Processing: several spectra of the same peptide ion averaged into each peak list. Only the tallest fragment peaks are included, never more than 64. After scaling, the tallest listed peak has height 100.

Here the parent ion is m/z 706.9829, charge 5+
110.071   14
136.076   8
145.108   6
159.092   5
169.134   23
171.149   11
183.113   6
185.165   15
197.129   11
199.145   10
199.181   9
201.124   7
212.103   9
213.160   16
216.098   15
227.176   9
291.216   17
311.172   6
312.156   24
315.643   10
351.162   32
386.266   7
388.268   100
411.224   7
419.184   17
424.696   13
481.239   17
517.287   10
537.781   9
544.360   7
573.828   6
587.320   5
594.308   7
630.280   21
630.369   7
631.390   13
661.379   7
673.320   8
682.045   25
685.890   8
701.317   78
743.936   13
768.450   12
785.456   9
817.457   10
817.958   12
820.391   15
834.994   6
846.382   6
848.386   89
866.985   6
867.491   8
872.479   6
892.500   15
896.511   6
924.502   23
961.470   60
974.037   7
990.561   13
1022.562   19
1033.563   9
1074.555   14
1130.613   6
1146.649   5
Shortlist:
1) [iTRAQ4plex]-NC[Carbamidomethyl]PNAFIIVVTNPVDVM[Oxidation]VQLLHQHSGVPK[iTRAQ4plex] - 99%
PTMs: an iTRAQ 4-plex tag on the N-terminus, carbamidomethylation on C2, oxidation on M17 and an iTRAQ 4-plex tag on K29 | Chemical formula: C152[13C]6H256N42[15N]2O43S2 | Intensity explained: 86% | Bond coverage: 21 of 28 | Residues the ladder does not order: N1-C2, P3-N4, V9-N12, V18-Q19, G26-V27
Peak assignments: {"110.071": "imm H", "145.108": "tag ion", "169.134": "internal PV-CO", "171.149": "internal VV-CO", "183.113": "internal VT-H2O", "185.165": "internal IV-CO", "197.129": "internal PV", "199.145": "internal VV", "199.181": "internal II-CO", "201.124": "internal VT", "212.103": "internal PN", "213.160": "internal IV", "216.098": "internal TN", "227.176": "internal II", "291.216": "y1+", "311.172": "internal NPV", "312.156": "internal PVD", "388.268": "y2+", "411.224": "internal PVDV", "419.184": "b2+", "517.287": "y8++", "544.360": "y4+", "573.828": "y9++", "630.280": "b4+", "630.369": "y10++", "631.390": "y5+", "673.320": "a5+", "682.045": "y17+++", "685.890": "y11-NH3++", "701.317": "b5+", "743.936": "y12++", "768.450": "y6+", "785.456": "y13-CH4SO++", "817.457": "y13++", "817.958": "y13++ M+1", "820.391": "a6+", "834.994": "y14-CH4SO++", "848.386": "b6+", "866.985": "y14++", "867.491": "y14++ M+1", "892.500": "y15-CH4SO++", "896.511": "y7+", "924.502": "y15++", "961.470": "b7+", "974.037": "y16++", "990.561": "y17-CH4SO++", "1022.562": "y17++", "1033.563": "y8+", "1074.555": "b8+", "1146.649": "y9+"}

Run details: This sample is of Plasmodium falciparum origin. Peptides were fragmented with HCD.